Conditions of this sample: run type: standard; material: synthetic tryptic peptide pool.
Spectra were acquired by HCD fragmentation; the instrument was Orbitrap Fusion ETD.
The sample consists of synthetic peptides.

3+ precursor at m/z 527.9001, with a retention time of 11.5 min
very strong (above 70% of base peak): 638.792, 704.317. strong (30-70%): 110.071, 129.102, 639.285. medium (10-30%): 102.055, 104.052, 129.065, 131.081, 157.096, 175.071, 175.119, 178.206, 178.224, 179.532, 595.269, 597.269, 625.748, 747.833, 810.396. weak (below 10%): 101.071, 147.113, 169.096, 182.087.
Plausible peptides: {"SSMDPNDMMREIR": "fairly high, 90%"}
Matched intensity: 40%; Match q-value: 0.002; Termini: one end was not made by the enzyme
Fragment ions:
| m/z | ion |
|---|---|
| 638.792 | y10++ |
| 639.285 | y10++ M+1 |
| 104.052 | immonium M |
| 175.071 | b2+ |
| 102.055 | immonium E |
| 747.833 | y12++ |
| 175.119 | y1+ |